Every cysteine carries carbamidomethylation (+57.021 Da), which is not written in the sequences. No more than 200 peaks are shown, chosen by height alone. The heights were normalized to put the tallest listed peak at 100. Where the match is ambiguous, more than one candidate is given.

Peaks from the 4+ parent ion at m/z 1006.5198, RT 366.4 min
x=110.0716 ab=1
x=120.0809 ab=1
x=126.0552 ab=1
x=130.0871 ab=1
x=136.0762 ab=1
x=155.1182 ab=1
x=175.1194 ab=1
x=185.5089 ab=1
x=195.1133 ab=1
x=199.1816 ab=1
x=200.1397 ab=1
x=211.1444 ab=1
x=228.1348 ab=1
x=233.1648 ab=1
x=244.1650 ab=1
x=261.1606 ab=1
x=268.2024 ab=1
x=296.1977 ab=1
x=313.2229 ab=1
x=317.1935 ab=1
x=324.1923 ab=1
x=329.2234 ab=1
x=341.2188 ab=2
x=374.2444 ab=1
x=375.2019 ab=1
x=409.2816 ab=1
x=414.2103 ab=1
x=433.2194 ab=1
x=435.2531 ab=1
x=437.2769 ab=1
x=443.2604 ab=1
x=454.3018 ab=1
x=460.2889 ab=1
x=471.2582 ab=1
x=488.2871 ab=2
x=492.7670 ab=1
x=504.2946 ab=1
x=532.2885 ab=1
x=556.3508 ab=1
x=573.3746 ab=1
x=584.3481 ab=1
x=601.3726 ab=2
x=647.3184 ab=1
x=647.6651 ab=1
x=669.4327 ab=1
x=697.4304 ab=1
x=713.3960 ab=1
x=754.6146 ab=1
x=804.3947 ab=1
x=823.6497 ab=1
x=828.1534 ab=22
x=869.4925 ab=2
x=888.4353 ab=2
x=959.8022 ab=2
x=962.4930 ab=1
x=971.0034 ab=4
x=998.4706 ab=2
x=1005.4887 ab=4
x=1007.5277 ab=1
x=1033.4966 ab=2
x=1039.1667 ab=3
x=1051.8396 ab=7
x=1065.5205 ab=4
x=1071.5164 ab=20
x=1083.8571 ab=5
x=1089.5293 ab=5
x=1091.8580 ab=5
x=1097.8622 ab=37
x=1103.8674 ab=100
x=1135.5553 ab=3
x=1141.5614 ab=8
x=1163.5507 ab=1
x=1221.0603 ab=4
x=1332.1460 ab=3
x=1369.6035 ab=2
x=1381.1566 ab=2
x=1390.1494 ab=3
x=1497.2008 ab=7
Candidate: NLLFLLPPTHVDMETFVDEIGRFPQEDRPLADAAR, very likely
Modifications: none
Elemental formula: C181H280N48O54S
Calculated monoisotopic mass: 4022.0360 Da
Intensity explained: 58%
Backbone bonds with an ion: 15 of 34
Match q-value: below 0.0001
Taxon: Toxoplasma gondii
Precursor neutral mass: 4022.050 Da
Labelled peaks: 175.1194 (y1 +R) | 317.1935 (y3 +AA) | 713.3960 (y7) | 869.4925 (y8 +R) | 435.2531 (y8++) | 492.7670 (y9++ +D) | 971.0034 (y17++) | 647.6651 (y17+++) | 1332.1460 (y23++) | 888.4353 (y23+++) | 959.8022 (y25+++ +VD) | 1039.1667 (y27+++ +TH) | 1071.5164 (y28+++ +P) | 1103.8674 (y29+++ +P) | 1141.5614 (y30+++ +L) | 228.1348 (b2 +NL) | 341.2188 (b3 +L) | 488.2871 (b4 +F) | 601.3726 (b5 +L) | 414.2103 (y4-H2O) | 962.4930 (y17-NH3++) | 1381.1566 (y24-NH3++) | 324.1923 (b3-NH3) | 471.2582 (b4-NH3) | 584.3481 (b5-NH3) | 697.4304 (b6-NH3) | 200.1397 (a2) | 313.2229 (a3) | 460.2889 (a4) | 573.3746 (a5) | 195.1133 (int(PP)) | 211.1444 (int(LP)) | 233.1648 (int(LF-CO)) | 261.1606 (int(LF)) | 374.2444 (int(LLF)) | 433.2194 (int(PPTH)) | 532.2885 (int(PPTHV)) | 647.3184 (int(PPTHVD)) | 110.0716 (imm(H)) | 120.0809 (imm(F))

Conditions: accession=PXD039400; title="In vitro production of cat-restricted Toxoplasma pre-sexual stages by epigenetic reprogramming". Species in the dataset: Homo sapiens and Toxoplasma gondii RH. Sample conditions: strain: RH AP2XII-1 mAID / AP2XI-2 mAID; material: infected human foreskin fibroblast cells; genotype: AP2XII-1 and AP2XI-2 conditional double knockdown (auxin-inducible degron); treatment: indole-3-acetic acid (AP2 depletion); time: 48 h; medium: DMEM with 10% fetal bovine serum. The proteins underwent trypsin digestion. MS/MS acquired on Q Exactive HF.